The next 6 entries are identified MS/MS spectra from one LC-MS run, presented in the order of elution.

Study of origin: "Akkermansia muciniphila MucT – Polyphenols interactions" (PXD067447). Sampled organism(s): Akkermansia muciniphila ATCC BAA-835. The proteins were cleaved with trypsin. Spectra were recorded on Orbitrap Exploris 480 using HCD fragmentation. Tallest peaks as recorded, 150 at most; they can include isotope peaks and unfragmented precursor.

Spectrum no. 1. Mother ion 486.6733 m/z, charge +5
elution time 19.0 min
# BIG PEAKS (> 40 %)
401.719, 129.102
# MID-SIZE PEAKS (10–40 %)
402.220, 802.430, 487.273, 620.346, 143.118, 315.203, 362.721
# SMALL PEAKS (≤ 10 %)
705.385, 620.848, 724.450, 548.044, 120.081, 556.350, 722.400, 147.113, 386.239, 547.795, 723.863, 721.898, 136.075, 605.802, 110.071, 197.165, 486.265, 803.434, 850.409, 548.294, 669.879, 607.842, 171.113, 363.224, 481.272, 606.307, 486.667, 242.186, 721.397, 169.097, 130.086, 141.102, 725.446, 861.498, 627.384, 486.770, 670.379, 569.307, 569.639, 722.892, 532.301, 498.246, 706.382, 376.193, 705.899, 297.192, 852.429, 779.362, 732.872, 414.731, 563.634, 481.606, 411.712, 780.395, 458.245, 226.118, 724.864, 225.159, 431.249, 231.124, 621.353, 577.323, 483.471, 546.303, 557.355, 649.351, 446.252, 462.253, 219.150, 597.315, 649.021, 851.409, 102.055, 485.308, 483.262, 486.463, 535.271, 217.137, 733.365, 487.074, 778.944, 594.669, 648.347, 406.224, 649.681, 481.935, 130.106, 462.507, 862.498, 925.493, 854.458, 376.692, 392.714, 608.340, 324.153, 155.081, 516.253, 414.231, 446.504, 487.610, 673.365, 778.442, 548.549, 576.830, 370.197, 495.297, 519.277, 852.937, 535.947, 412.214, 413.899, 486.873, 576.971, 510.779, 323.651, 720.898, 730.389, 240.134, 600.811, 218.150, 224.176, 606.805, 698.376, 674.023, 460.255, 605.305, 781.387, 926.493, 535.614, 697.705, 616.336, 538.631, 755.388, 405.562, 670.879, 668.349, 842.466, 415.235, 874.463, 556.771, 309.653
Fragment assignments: 147.113 (y1 +K); 218.150 (y2 +A); 315.203 (y3 +P); 386.239 (y4 +A); 556.350 (y6 +AV); 627.384 (y7 +A); 362.721 (y8++ +P); 861.498 (y9 +H); 431.249 (y9++); 495.297 (y10++ +K); 576.830 (y11++ +Y); 620.346 (y12++ +S); 413.899 (y12+++); 669.879 (y13++ +V); 538.631 (y16+++ +GFA); 576.971 (y17+++ +D); 674.023 (y19+++ +KY); 697.705 (y20+++ +A); 242.186 (b2 +KL); 510.779 (b9++); 546.303 (b10++ +A); 569.307 (b15+++); 649.021 (b18+++ +PAA); 129.102 (y1-H2O); 130.086 (y1-NH3); 297.192 (y3-H2O); 224.176 (b2-H2O); 225.159 (b2-NH3); 483.262 (prec-NH3^5); 240.134 (int. PAA); 460.255 (int. PAKY); 516.253 (int. SYKH); 110.071 (immonium H); 120.081 (immonium F); 136.075 (immonium Y); 130.106 (y1-H2O M+1); 363.224 (y8++ M+1); 414.231 (y12+++ M+1); 557.355 (y6 M+1); 569.639 (b15+++ M+1); 620.848 (y12++ M+1); 621.353 (y12++ M+2); 649.351 (b18+++ M+1); 649.681 (b18+++ M+2); 670.379 (y13++ M+1); 670.879 (y13++ M+2); 862.498 (y9 M+1)
Potential peptides:
1) KLPAKYDGFAVSYKHPAAVAPAK - confident
Theoretical neutral mass: 2428.3267 Da | Neutral mass: 2428.330 Da

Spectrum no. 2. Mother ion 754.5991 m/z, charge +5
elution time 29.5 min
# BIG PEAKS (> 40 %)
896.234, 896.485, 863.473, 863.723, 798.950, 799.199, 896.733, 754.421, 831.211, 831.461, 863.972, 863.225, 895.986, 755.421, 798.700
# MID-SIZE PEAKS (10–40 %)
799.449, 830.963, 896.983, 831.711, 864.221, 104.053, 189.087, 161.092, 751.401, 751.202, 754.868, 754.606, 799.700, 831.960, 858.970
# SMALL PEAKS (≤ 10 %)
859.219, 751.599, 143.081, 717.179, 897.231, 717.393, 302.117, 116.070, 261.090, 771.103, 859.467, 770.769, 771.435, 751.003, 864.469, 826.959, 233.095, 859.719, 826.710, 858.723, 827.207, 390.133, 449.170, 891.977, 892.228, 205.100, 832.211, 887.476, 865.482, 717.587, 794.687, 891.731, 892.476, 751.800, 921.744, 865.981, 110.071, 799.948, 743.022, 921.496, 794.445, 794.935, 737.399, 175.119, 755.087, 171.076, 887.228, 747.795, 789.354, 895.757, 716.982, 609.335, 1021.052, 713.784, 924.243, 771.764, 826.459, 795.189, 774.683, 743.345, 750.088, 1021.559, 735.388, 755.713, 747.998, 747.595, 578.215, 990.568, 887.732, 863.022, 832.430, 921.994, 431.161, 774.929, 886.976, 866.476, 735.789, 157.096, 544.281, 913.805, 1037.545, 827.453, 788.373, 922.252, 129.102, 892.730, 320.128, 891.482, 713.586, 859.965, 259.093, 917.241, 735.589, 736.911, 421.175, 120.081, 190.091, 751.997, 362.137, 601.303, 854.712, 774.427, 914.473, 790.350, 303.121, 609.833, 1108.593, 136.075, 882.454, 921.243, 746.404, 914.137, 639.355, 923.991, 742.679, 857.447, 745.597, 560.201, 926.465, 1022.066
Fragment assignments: 175.119 (y1 +R); 609.335 (y9++); 736.911 (y12++ +AAL); 1021.052 (y18++); 770.769 (y20+++ +LR); 716.982 (y31^5); 189.087 (b2 +ST); 320.128 (b3 +M); 449.170 (b4 +E); 578.215 (b5 +E); 171.076 (b2-H2O); 302.117 (b3-H2O); 431.161 (b4-H2O); 560.201 (b5-H2O); 161.092 (a2); 421.175 (a4); 751.003 (prec-H2O^5); 104.053 (immonium M); 110.071 (immonium H); 190.091 (b2 M+1); 303.121 (b3-H2O M+1); 609.833 (y9++ M+1); 751.202 (prec-H2O^5 M+1); 751.401 (prec-H2O^5 M+2); 751.599 (prec-H2O^5 M+3); 771.103 (y20+++ M+1); 771.435 (y20+++ M+2); 771.764 (y20+++ M+3); 1021.559 (y18++ M+1); 1022.066 (y18++ M+2)
Potential peptides:
1) STMEEPTEGLRVELRPVDSGLAALHQEVQKHRR - fairly confident
Theoretical neutral mass: 3767.9489 Da | Neutral mass: 3767.959 Da

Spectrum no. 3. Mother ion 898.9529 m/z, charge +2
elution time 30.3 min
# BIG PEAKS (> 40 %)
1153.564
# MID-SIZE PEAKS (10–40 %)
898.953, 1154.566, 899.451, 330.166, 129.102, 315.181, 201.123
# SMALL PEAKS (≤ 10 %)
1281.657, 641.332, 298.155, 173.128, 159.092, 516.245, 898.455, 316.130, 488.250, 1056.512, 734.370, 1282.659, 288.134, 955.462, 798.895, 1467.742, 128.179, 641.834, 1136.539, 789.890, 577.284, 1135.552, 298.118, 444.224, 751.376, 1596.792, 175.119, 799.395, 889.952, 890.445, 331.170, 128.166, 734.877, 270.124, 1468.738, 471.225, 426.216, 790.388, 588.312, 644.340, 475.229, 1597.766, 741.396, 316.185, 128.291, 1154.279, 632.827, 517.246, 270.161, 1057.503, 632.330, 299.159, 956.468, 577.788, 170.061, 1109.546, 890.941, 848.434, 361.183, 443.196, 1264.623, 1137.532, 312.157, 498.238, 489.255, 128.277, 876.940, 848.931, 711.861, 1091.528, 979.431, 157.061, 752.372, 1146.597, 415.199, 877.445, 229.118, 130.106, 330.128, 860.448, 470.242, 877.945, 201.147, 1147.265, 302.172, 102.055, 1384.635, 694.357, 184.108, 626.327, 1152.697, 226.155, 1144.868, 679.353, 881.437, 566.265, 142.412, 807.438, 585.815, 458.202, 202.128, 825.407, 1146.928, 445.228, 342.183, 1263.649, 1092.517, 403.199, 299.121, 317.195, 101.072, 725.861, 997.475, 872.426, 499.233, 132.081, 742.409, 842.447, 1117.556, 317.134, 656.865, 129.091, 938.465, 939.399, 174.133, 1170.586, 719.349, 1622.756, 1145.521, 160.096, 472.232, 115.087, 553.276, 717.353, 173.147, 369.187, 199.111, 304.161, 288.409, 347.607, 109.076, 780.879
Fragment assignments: 175.119 (y1 +R); 304.161 (y2 +E); 361.183 (y3 +G); 475.229 (y4 +N); 588.312 (y5 +L); 751.376 (y6 +Y); 955.462 (y8 +GF); 1056.512 (y9 +T); 1153.564 (y10 +P); 577.284 (y10++); 1281.657 (y11 +K); 641.332 (y11++); 1467.742 (y12 +W); 734.370 (y12++); 1596.792 (y13 +E); 798.895 (y13++); 848.434 (y14++ +V); 201.123 (b2 +TV); 330.166 (b3 +E); 516.245 (b4 +W); 644.340 (b5 +K); 741.396 (b6 +P); 842.447 (b7 +T); 458.202 (y4-NH3); 1135.552 (y10-H2O); 1136.539 (y10-NH3); 1263.649 (y11-H2O); 1264.623 (y11-NH3); 632.330 (y11-H2O++); 725.861 (y12-NH3++); 789.890 (y13-H2O++); 312.157 (b3-H2O); 498.238 (b4-H2O); 626.327 (b5-H2O); 825.407 (b7-NH3); 173.128 (a2); 302.172 (a3); 488.250 (a4); 889.952 (prec-H2O++); 898.953 (prec++); 226.155 (int. KP); 229.118 (int. VE); 288.134 (int. EW-CO); 298.118 (int. EW-H2O); 315.181 (int. WK); 316.130 (int. EW); 403.199 (int. PTGF); 415.199 (int. VEW); 426.216 (int. EWK-H2O); 444.224 (int. EWK); 566.265 (int. PTGFY); 102.055 (immonium E); 159.092 (immonium W); 160.096 (immonium W M+1); 174.133 (a2 M+1); 202.128 (b2 M+1); 299.121 (int. EW-H2O M+1); 316.185 (int. WK M+1); 317.134 (int. EW M+1); 331.170 (b3 M+1); 445.228 (int. EWK M+1); 489.255 (a4 M+1); 517.246 (b4 M+1); 577.788 (y10++ M+1); 632.827 (y11-H2O++ M+1); 641.834 (y11++ M+1); 734.877 (y12++ M+1); 790.388 (y13-H2O++ M+1); 799.395 (y13++ M+1); 848.931 (y14++ M+1); 899.451 (prec++ M+1); 956.468 (y8 M+1); 1137.532 (y10-NH3 M+1); 1154.566 (y10 M+1); 1282.659 (y11 M+1); 1468.738 (y12 M+1)
Potential peptides:
1) TVEWKPTGFYLNGER - confident
Theoretical neutral mass: 1795.8893 Da | Neutral mass: 1795.891 Da

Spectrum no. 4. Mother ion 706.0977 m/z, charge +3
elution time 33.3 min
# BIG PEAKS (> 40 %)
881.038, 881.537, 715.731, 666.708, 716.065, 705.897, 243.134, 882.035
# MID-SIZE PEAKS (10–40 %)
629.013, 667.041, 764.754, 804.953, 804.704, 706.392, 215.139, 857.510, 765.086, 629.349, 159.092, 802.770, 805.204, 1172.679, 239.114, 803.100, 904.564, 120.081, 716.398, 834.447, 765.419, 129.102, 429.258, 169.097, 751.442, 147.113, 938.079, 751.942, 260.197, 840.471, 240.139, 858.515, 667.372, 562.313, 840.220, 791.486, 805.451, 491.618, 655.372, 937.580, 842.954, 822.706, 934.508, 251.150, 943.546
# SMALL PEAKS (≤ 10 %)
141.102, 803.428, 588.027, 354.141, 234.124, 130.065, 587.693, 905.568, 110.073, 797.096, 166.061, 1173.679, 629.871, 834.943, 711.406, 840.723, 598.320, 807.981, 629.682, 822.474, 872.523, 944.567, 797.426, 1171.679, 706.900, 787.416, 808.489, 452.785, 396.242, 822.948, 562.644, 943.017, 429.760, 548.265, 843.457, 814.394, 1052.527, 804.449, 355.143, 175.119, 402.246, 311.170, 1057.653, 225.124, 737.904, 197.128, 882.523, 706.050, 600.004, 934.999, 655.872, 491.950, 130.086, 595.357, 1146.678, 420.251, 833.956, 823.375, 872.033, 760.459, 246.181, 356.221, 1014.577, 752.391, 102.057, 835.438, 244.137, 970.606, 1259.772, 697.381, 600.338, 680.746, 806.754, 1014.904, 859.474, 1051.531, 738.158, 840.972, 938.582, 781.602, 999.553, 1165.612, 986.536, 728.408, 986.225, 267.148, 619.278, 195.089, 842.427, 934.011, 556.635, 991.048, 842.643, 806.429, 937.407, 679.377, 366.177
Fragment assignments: 147.113 (y1 +K); 260.197 (y2 +I); 760.459 (y7); 857.510 (y8 +P); 429.258 (y8++); 970.606 (y9 +L); 881.038 (y16++); 587.693 (y16+++); 937.580 (y17++ +I); 243.134 (b2 +EI); 356.221 (b3 +I); 1146.678 (b10); 1259.772 (b11 +L); 129.102 (y1-H2O); 130.086 (y1-NH3); 840.471 (y8-NH3); 420.251 (y8-H2O++); 872.033 (y16-H2O++); 872.523 (y16-NH3++); 225.124 (b2-H2O); 102.057 (a1); 215.139 (a2); 595.357 (int. PVERI); 598.320 (int. PSGKLD); 244.137 (b2 M+1); 429.760 (y8++ M+1); 588.027 (y16+++ M+1); 858.515 (y8 M+1); 881.537 (y16++ M+1); 882.035 (y16++ M+2); 938.079 (y17++ M+1); 938.582 (y17++ M+2)
Potential peptides:
1) EIIPVERIPVLPSGKLDIK - fairly confident
Theoretical neutral mass: 2115.2667 Da | Neutral mass: 2115.271 Da

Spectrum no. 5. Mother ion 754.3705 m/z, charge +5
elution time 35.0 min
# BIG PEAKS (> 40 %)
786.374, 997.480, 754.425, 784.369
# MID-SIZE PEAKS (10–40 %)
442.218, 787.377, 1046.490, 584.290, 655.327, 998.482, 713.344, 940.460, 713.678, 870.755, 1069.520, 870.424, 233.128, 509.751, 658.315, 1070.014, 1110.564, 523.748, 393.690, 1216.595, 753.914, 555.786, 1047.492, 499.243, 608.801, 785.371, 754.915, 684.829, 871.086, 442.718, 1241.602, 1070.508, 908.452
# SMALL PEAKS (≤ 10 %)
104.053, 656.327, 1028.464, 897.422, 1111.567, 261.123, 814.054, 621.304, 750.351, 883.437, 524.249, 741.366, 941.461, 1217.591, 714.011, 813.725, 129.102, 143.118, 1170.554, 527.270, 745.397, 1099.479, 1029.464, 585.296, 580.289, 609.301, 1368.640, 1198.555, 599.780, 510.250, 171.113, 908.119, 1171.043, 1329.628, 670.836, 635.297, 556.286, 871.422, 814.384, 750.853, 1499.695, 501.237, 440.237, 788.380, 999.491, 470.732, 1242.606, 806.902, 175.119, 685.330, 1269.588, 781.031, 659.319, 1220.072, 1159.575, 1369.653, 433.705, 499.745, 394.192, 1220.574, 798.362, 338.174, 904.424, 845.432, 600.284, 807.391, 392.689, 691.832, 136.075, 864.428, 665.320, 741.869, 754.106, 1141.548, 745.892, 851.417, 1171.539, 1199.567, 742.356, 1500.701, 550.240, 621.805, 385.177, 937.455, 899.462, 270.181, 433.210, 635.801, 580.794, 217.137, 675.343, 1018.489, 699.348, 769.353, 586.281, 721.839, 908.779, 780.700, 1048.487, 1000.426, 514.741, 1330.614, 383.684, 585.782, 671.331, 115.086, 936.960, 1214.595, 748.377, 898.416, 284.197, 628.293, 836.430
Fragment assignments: 175.119 (y1 +R); 440.237 (y4 +GAH); 527.270 (y5 +S); 584.290 (y6 +G); 655.327 (y7 +A); 784.369 (y8 +E); 392.689 (y8++); 940.460 (y10 +GV); 470.732 (y10++); 997.480 (y11 +G); 499.243 (y11++); 1110.564 (y12 +I); 555.786 (y12++); 1241.602 (y13 +M); 621.304 (y13++); 670.836 (y14++ +V); 699.348 (y15++ +G); 1069.520 (y21++); 713.344 (y21+++); 1170.554 (y23++ +SD); 780.700 (y23+++); 1220.072 (y24++ +V); 813.725 (y24+++); 851.417 (y25+++ +I); 870.424 (y26+++ +G); 908.119 (y27+++ +L); 658.315 (b6); 786.374 (b7 +Q); 393.690 (b7++); 442.218 (b8++ +P); 1046.490 (b9 +Y); 523.748 (b9++); 1159.575 (b10 +L); 580.289 (b10++); 1216.595 (b11 +G); 608.801 (b11++); 864.428 (b16++); 1329.628 (b24++); 383.684 (y8-H2O++); 769.353 (b7-NH3); 385.177 (b7-NH3++); 433.210 (b8-H2O++); 433.705 (b8-NH3++); 514.741 (b9-H2O++); 806.902 (b15-H2O++); 807.391 (b15-NH3++); 1018.489 (a9); 143.118 (int. LG-CO); 171.113 (int. LG); 233.128 (int. PY-CO); 261.123 (int. PY); 270.181 (int. GIV); 284.197 (int. LGI); 104.053 (immonium M); 136.075 (immonium Y); 394.192 (b7++ M+1); 442.718 (b8++ M+1); 499.745 (y11++ M+1); 524.249 (b9++ M+1); 556.286 (y12++ M+1); 580.794 (b10++ M+1); 585.296 (y6 M+1); 609.301 (b11++ M+1); 621.805 (y13++ M+1); 656.327 (y7 M+1); 659.319 (b6 M+1); 713.678 (y21+++ M+1); 714.011 (y21+++ M+2); 781.031 (y23+++ M+1); 785.371 (y8 M+1); 787.377 (b7 M+1); 788.380 (b7 M+2); 814.054 (y24+++ M+1); 814.384 (y24+++ M+2); 870.755 (y26+++ M+1); 871.086 (y26+++ M+2); 871.422 (y26+++ M+3); 908.452 (y27+++ M+1); 908.779 (y27+++ M+2); 941.461 (y10 M+1); 998.482 (y11 M+1); 999.491 (y11 M+2); 1047.492 (b9 M+1); 1048.487 (b9 M+2); 1070.014 (y21++ M+1); 1070.508 (y21++ M+2); 1111.567 (y12 M+1); 1217.591 (b11 M+1); 1220.574 (y24++ M+1); 1242.606 (y13 M+1)
Potential peptides:
1) SLRADDQPYLGIVSDPRWDGEGVMIGGVEAGSGAHR - confident
Theoretical neutral mass: 3766.8122 Da | Neutral mass: 3766.816 Da

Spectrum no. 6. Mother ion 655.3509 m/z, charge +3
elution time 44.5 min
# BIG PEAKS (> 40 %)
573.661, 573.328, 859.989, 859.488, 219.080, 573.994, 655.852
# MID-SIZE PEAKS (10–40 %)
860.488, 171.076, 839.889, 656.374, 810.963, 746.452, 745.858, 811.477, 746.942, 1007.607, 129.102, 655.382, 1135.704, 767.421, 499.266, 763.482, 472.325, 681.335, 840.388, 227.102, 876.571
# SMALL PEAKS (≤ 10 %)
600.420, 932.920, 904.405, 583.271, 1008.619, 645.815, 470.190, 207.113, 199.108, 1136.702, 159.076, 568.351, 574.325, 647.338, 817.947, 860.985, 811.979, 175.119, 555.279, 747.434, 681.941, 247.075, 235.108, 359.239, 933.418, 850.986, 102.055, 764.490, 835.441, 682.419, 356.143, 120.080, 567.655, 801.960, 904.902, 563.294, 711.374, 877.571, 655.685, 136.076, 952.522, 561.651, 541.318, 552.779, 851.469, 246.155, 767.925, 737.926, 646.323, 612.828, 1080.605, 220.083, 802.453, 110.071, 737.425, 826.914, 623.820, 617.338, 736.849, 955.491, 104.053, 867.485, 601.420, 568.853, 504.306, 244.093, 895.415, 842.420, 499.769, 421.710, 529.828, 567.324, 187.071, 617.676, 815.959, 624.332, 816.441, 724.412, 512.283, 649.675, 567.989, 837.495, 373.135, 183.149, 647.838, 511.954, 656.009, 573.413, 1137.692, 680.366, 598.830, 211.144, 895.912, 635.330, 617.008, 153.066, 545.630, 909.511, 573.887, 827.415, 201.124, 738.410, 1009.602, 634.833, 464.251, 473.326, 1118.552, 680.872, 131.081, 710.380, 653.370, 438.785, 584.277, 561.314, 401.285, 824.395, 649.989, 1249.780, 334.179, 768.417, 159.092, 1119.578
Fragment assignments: 175.119 (y1 +R); 246.155 (y2 +A); 359.239 (y3 +L); 472.325 (y4 +L); 600.420 (y5 +K); 763.482 (y6 +Y); 876.571 (y7 +L); 438.785 (y7++); 1007.607 (y8 +M); 504.306 (y8++); 1135.704 (y9 +K); 568.351 (y9++); 810.963 (y13++); 859.488 (y14++ +P); 573.328 (y14+++); 617.008 (y15+++ +M); 247.075 (b2 +DM); 737.926 (y12-NH3++); 801.960 (y13-H2O++); 219.080 (a2); 649.675 (prec-NH3+++); 356.143 (int. PEE); 373.135 (int. EEN); 470.190 (int. PEEN); 583.271 (int. PEENI); 102.055 (immonium E); 104.053 (immonium M); 136.076 (immonium Y); 220.083 (a2 M+1); 473.326 (y4 M+1); 568.853 (y9++ M+1); 573.661 (y14+++ M+1); 573.994 (y14+++ M+2); 574.325 (y14+++ M+3); 584.277 (int. PEENI M+1); 601.420 (y5 M+1); 617.338 (y15+++ M+1); 617.676 (y15+++ M+2); 764.490 (y6 M+1); 859.989 (y14++ M+1); 860.488 (y14++ M+2); 860.985 (y14++ M+3); 877.571 (y7 M+1); 1008.619 (y8 M+1); 1136.702 (y9 M+1)
Potential peptides:
1) DMPEENIKMLYKLLAR - confident
Theoretical neutral mass: 1963.0271 Da | Neutral mass: 1963.031 Da